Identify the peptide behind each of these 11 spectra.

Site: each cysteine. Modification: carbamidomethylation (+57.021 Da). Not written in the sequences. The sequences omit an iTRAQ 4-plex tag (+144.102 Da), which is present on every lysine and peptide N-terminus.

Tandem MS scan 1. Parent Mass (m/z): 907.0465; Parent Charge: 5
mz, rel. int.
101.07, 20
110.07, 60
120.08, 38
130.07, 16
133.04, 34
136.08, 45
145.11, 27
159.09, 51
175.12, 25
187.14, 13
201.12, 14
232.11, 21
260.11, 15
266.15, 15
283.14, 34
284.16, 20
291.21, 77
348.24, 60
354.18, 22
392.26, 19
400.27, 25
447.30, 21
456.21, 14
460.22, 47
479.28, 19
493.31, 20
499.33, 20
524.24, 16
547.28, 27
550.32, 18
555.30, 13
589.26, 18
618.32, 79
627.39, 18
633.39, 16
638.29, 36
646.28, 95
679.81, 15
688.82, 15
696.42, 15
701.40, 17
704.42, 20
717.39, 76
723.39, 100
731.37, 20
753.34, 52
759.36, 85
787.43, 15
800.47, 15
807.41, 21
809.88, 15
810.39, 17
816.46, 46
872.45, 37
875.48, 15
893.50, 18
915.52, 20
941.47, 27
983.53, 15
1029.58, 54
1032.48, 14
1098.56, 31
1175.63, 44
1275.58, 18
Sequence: AEDEGIICVEGMAGGAVHIDYNCVPSVIYTHPEVAWVGK, 90%
Modifications: only the fixed ones; Calculated monoisotopic mass: 4530.1902 Da; Mass error: +1.3 ppm; Measured neutral mass: 4530.196 Da; Order taken from the database: A1-D3, V9-H31, P32-V34
Ion assignments:
- Imm-H, 110.07
- Imm-C(cam), 133.04
- Imm-Y, 136.08
- tag ion, 145.11
- Imm-W, 159.09
- int(GMA), 260.11
- int(VPS-H2O), 266.15
- int(VPS), 284.16
- y1, 291.21
- y2, 348.24
- y3, 447.30
- b3, 460.22
- b4, 589.26
- y4, 633.39
- b5, 646.28
- y5, 704.42
- a6, 731.37
- b6, 759.36
- b7, 872.45
- y8, 1029.58
- b8, 1032.48

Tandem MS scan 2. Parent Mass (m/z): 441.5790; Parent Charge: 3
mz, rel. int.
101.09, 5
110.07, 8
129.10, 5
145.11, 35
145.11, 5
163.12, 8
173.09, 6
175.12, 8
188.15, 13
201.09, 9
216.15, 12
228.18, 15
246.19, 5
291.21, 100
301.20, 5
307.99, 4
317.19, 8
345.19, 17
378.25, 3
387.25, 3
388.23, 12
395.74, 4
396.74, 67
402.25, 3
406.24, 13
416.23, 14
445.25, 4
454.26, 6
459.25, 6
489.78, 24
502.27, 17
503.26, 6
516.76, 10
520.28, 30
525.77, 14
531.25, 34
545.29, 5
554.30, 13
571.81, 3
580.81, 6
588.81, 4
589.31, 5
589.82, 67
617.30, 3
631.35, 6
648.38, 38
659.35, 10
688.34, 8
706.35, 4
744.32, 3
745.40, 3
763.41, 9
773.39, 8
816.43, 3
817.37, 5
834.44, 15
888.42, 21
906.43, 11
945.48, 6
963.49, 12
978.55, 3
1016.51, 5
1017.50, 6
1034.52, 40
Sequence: AEADKNDK, 99%
Modifications: only the fixed ones; Calculated monoisotopic mass: 1321.7203 Da; Mass error: -3.9 ppm; Measured neutral mass: 1321.715 Da; Order taken from the database: none
Ion assignments:
- tag ion, 145.11
- int(EA-CO), 173.09
- a1, 188.15
- int(EA), 201.09
- b1, 216.15
- y1, 291.21
- a2, 317.19
- b2, 345.19
- int(KN), 387.25
- a3, 388.23
- y4²⁺, 396.74
- y2, 406.24
- b3, 416.23
- y5-H2O²⁺, 445.25
- y5²⁺, 454.26
- b6²⁺, 459.25
- y6²⁺, 489.78
- y3-H2O, 502.27
- y3-NH3, 503.26
- b7²⁺, 516.76
- y3, 520.28
- b4, 531.25
- y7-H2O²⁺, 545.29
- y7²⁺, 554.30
- int(DKND), 617.30
- y6, 978.55

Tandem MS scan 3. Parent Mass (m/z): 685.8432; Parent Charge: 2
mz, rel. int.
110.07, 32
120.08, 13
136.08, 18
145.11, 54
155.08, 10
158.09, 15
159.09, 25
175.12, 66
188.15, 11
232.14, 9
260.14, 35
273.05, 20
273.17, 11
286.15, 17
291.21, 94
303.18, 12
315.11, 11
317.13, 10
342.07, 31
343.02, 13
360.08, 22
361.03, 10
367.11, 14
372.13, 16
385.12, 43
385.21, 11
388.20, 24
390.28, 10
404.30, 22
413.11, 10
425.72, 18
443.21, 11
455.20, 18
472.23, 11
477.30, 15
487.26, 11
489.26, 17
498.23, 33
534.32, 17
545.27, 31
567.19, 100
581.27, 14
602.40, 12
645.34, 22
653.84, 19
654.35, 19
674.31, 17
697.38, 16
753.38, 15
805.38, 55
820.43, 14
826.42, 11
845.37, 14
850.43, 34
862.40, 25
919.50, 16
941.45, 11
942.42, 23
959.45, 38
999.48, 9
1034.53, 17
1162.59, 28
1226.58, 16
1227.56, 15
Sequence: DLGDEYGWK, 99%
Modifications: only the fixed ones; Calculated monoisotopic mass: 1369.6758 Da; Mass error: -2.9 ppm; Measured neutral mass: 1369.672 Da; Order taken from the database: L2-G3
Ion assignments:
- Imm-Y, 136.08
- tag ion, 145.11
- Imm-W, 159.09
- a1, 232.14
- b1, 260.14
- y1, 291.21
- y2, 477.30
- y3, 534.32
- b4, 545.27
- b5, 674.31
- y4, 697.38
- y5, 826.42
- y6, 941.45

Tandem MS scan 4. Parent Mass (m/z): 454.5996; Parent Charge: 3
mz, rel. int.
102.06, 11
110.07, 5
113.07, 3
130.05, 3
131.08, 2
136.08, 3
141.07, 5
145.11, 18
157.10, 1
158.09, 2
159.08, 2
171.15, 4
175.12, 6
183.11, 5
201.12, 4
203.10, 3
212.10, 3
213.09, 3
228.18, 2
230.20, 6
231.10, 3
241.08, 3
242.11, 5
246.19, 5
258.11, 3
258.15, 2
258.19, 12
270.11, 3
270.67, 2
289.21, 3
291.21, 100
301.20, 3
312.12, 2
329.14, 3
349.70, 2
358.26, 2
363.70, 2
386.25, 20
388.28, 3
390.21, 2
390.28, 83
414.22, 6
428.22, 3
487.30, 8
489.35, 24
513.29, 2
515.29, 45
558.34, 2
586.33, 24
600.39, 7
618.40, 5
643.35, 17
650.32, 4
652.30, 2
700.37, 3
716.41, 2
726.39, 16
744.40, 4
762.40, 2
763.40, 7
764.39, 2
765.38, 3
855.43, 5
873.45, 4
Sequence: IQEAGTEVVK, 99%
Modifications: only the fixed ones; Calculated monoisotopic mass: 1360.7806 Da; Mass error: -2.6 ppm; Measured neutral mass: 1360.777 Da; Order taken from the database: none
Ion assignments:
- Imm-E, 102.06
- int(GT-CO), 131.08
- int(GT-H2O), 141.07
- tag ion, 145.11
- int(GT), 159.08
- int(TE-CO), 203.10
- int(TE-H2O), 213.09
- a1, 230.20
- int(TE), 231.10
- int(QE), 258.11
- b1, 258.19
- y1, 291.21
- int(QEA), 329.14
- a2, 358.26
- b2, 386.25
- y2, 390.28
- a3, 487.30
- y3, 489.35
- b3, 515.29
- a4, 558.34
- b4, 586.33
- y4-H2O, 600.39
- y4, 618.40
- b5, 643.35
- a6, 716.41
- b6-H2O, 726.39
- b6, 744.40
- b7-H2O, 855.43
- b7, 873.45

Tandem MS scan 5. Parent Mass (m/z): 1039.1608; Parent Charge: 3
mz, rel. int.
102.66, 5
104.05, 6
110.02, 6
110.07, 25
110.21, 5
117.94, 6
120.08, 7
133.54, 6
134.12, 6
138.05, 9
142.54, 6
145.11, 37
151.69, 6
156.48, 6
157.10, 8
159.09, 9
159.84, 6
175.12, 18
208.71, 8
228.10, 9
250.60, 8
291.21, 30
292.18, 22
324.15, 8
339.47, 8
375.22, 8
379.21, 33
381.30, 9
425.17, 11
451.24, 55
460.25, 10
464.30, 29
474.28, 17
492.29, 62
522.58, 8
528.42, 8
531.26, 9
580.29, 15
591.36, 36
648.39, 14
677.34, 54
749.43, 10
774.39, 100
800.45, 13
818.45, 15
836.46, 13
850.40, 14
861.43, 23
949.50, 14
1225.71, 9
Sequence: FSLVGTSMIFCAGHNTWSNSPPECK, 99%
Modifications: only the fixed ones; Calculated monoisotopic mass: 3114.4605 Da; Mass error: +0.0 ppm; Measured neutral mass: 3114.461 Da; Order taken from the database: M8-N19
Ion assignments:
- Imm-M, 104.05
- Imm-H, 110.07
- Imm-F, 120.08
- tag ion, 145.11
- int(VG), 157.10
- Imm-W, 159.09
- y1, 291.21
- b1, 292.18
- int(PPE), 324.15
- b2, 379.21
- y2, 451.24
- a3, 464.30
- b3-H2O, 474.28
- b3, 492.29
- y3, 580.29
- b4, 591.36
- b5, 648.39
- y4, 677.34
- b6, 749.43
- y5, 774.39
- b7-H2O, 818.45
- b7, 836.46
- y6, 861.43
- b8-H2O, 949.50

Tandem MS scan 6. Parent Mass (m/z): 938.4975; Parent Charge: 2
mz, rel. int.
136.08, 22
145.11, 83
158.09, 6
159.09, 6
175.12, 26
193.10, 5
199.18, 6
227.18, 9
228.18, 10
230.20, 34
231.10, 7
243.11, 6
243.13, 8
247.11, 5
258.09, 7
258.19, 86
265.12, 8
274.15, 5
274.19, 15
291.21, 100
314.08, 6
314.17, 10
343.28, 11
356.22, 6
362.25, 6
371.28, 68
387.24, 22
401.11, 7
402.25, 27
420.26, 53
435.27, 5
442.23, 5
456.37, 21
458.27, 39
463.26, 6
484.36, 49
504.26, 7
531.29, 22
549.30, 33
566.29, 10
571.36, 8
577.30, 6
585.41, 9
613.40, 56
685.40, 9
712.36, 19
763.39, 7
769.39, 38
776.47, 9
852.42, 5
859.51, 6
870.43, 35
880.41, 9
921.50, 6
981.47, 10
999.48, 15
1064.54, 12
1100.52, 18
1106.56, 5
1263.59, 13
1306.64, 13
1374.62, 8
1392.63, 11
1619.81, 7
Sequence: LLLEYTETGYEEK, 99%
Modifications: only the fixed ones; Calculated monoisotopic mass: 1874.9757 Da; Mass error: +2.5 ppm; Measured neutral mass: 1874.980 Da; Order taken from the database: none
Ion assignments:
- Imm-Y, 136.08
- tag ion, 145.11
- int(LL-CO), 199.18
- int(LL), 227.18
- a1, 230.20
- int(TE), 231.10
- int(LE), 243.13
- int(YT-H2O), 247.11
- b1, 258.19
- int(YT), 265.12
- y1-NH3, 274.19
- y1, 291.21
- a2, 343.28
- int(LLE), 356.22
- b2, 371.28
- y2-H2O, 402.25
- y2, 420.26
- a3, 456.37
- b3, 484.36
- y3-H2O, 531.29
- y3, 549.30
- a4, 585.41
- b4, 613.40
- y4, 712.36
- y5, 769.39
- b5, 776.47
- y6-H2O, 852.42
- b6-H2O, 859.51
- y6, 870.43
- y7-H2O, 981.47
- y7, 999.48
- y8, 1100.52
- y9, 1263.59
- y10-H2O, 1374.62
- y10, 1392.63

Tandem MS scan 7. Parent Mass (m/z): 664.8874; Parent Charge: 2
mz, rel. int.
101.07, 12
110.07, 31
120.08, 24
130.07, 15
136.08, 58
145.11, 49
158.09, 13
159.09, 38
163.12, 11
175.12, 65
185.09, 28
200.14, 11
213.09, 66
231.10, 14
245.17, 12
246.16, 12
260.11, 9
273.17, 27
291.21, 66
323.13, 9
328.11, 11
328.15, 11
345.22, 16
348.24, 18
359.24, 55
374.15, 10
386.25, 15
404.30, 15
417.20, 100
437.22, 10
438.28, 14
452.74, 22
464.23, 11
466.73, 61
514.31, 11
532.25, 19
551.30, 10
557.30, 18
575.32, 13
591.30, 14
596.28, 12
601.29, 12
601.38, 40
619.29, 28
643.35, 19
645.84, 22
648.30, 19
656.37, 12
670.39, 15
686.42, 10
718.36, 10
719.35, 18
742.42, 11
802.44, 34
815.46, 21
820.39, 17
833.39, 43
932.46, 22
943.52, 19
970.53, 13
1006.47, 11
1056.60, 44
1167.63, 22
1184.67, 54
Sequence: QLQEVLDIAR, 99%
Modifications: only the fixed ones; Calculated monoisotopic mass: 1327.7581 Da; Mass error: +1.6 ppm; Measured neutral mass: 1327.760 Da; Order taken from the database: L6-D7
Ion assignments:
- Imm-Q, 101.07
- tag ion, 145.11
- y1-NH3, 158.09
- y1, 175.12
- a1, 245.17
- y2, 246.16
- b1, 273.17
- y3, 359.24
- b2, 386.25
- b3, 514.31
- b4, 643.35
- precursor-NH3²⁺, 656.37
- y6, 686.42
- b5, 742.42
- y7, 815.46
- y8, 943.52
- b7, 970.53
- y9, 1056.60

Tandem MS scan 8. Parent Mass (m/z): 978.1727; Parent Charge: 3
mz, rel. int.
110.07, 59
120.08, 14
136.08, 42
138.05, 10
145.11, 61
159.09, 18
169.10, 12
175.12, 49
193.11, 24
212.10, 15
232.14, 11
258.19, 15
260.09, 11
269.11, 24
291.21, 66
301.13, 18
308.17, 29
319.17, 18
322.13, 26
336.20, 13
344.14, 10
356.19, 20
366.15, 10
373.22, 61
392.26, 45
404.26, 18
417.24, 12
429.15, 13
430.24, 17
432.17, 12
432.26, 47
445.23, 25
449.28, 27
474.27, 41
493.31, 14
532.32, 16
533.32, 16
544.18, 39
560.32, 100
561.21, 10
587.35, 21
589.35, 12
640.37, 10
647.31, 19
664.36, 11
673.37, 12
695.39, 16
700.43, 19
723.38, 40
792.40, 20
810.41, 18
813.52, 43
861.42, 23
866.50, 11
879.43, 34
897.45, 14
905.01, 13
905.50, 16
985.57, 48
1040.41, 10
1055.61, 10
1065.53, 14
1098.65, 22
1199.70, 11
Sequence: YHMAYLSDGAWSPVRPAVFFTTK, 90%
Modifications: only the fixed ones; Calculated monoisotopic mass: 2931.4985 Da; Mass error: -0.8 ppm; Measured neutral mass: 2931.496 Da; Order taken from the database: M3-A4, Y5-F19
Ion assignments:
- Imm-H, 110.07
- Imm-F, 120.08
- Imm-Y, 136.08
- tag ion, 145.11
- Imm-W, 159.09
- int(SDG), 260.09
- y1, 291.21
- b1, 308.17
- int(MAY), 366.15
- y2, 392.26
- a2, 417.24
- b2, 445.23
- y3, 493.31
- y4, 640.37
- b4, 647.31

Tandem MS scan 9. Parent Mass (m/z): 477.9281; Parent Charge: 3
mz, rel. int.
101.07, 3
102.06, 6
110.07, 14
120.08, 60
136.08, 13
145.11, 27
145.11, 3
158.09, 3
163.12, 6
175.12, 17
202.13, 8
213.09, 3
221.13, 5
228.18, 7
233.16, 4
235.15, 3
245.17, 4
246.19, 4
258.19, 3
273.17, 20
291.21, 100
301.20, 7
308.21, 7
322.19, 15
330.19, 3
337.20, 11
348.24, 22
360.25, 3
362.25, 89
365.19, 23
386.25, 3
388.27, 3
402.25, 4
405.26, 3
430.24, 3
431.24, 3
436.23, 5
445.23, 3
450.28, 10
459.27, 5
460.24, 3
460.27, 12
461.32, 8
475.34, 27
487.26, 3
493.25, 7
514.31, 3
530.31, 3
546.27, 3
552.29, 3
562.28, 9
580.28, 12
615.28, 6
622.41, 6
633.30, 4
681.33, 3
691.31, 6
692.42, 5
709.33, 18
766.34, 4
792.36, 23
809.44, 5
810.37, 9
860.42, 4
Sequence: QYGSETFLAK, 99%
Modifications: only the fixed ones; Calculated monoisotopic mass: 1430.7649 Da; Mass error: -1.7 ppm; Measured neutral mass: 1430.762 Da; Order taken from the database: none
Ion assignments:
- Imm-Q, 101.07
- Imm-E, 102.06
- Imm-F, 120.08
- Imm-Y, 136.08
- tag ion, 145.11
- a1, 245.17
- b1, 273.17
- y1, 291.21
- y2, 362.25
- b2, 436.23
- y3, 475.34
- b3, 493.25
- a4, 552.29
- b4-H2O, 562.28
- b4, 580.28
- y4, 622.41
- a5, 681.33
- b5-H2O, 691.31
- b5, 709.33
- b6-H2O, 792.36
- b6, 810.37

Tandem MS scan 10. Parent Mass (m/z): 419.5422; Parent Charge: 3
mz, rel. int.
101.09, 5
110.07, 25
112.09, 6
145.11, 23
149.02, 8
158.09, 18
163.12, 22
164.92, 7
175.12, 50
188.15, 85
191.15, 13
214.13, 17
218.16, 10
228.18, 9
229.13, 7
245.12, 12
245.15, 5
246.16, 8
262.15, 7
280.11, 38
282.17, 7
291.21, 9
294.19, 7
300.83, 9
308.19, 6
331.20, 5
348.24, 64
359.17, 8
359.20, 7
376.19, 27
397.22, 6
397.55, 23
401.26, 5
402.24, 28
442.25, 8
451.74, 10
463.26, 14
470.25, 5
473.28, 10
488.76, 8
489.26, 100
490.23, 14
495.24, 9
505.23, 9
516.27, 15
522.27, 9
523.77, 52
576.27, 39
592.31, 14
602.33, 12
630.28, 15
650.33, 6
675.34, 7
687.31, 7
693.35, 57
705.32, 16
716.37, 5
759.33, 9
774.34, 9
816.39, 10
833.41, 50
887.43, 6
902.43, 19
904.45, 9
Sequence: TSHHQYPSR, 90%
Modifications: only the fixed ones; Calculated monoisotopic mass: 1255.6180 Da; Mass error: -10.5 ppm; Measured neutral mass: 1255.605 Da; Order taken from the database: S2-H3
Ion assignments:
- Imm-H, 110.07
- Imm-R-NH3, 112.09
- tag ion, 145.11
- y1-NH3, 158.09
- y1, 175.12
- a1, 218.16
- y2-NH3, 245.12
- b1, 246.16
- y2, 262.15
- y3, 359.20
- a3, 442.25
- b3, 470.25
- y4-NH3, 505.23
- y4, 522.27
- y5, 650.33

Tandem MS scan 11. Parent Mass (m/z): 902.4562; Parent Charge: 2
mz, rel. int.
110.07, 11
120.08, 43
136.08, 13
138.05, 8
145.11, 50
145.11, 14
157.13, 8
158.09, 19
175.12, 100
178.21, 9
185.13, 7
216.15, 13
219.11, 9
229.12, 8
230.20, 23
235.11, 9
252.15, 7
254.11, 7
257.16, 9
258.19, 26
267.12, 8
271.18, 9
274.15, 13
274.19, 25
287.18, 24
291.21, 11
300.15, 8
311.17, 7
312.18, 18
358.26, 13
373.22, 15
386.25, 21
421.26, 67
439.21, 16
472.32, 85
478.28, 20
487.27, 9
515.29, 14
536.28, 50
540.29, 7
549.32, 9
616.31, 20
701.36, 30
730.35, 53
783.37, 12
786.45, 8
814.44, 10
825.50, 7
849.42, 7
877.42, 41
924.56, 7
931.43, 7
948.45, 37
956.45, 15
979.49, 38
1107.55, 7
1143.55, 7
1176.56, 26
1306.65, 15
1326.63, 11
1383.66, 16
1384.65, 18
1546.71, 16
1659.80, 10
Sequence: LYGPSSVSFADDFVR, 99%
Modifications: only the fixed ones; Calculated monoisotopic mass: 1802.8961 Da; Mass error: +1.0 ppm; Measured neutral mass: 1802.898 Da; Order taken from the database: P4-V7, S8-D11
Ion assignments:
- Imm-F, 120.08
- Imm-Y, 136.08
- tag ion, 145.11
- y1-NH3, 158.09
- y1, 175.12
- a1, 230.20
- y2-NH3, 257.16
- b1, 258.19
- y2, 274.19
- b2, 421.26
- b3, 478.28
- y4, 536.28
- y8, 956.45
- y12, 1326.63
- b12, 1383.66
- b12 M+1, 1384.65
- y14, 1546.71

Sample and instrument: Species: Mus musculus. Proteins were cut into peptides with trypsin. Recorded on Q Exactive.